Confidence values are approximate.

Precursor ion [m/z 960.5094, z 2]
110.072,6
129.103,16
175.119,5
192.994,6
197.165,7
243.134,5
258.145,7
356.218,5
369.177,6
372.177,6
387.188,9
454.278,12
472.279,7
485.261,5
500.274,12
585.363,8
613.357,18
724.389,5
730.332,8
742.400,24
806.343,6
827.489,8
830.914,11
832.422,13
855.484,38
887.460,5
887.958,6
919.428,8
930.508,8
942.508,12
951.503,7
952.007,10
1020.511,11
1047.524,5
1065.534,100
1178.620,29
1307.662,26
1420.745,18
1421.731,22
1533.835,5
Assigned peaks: 1065.534 = y9, 855.484 = b7, 1178.620 = y10, 1307.662 = y11, 742.400 = b6, 613.357 = b5, 1420.745 = y12, 129.103 = y1-H2O, 500.274 = b4, 454.278 = y4, 830.914 = b14++, 952.007 = precursor-H2O++ iso1, 387.188 = b3, 827.489 = a7, 585.363 = a5, 472.279 = a4, 258.145 = b2, 951.503 = precursor-H2O++, 369.177 = b3-H2O, 887.958 = b15++ iso1, 372.177 = EQ[Deamidated]L internal, 110.072 = immonium H, 1533.835 = y13, 243.134 = Q[Deamidated]L internal, 356.218 = Q[Deamidated]LL internal, 485.261 = EQ[Deamidated]LL internal, 887.460 = b15++, 1047.524 = y9-H2O, 724.389 = b6-H2O
Putative peptide: KEQ[Deamidated]LLELPEQQEGHLK, 0.99
Molecular formula: C84H138N22O29
Monoisotopic mass: 1919.0000 Da
Error: +2.2 ppm
Matched intensity: 80%
Taxon: Homo sapiens

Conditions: organism=Homo sapiens. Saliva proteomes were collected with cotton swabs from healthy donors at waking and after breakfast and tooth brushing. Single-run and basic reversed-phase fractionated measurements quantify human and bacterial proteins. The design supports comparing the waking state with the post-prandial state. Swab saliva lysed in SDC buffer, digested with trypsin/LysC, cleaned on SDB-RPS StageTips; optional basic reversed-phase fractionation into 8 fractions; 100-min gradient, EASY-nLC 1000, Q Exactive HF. Sample conditions: material: saliva; clinical group: healthy; fraction: 2. Proteolysis was carried out with trypsin. The spectra were recorded with HCD fragmentation.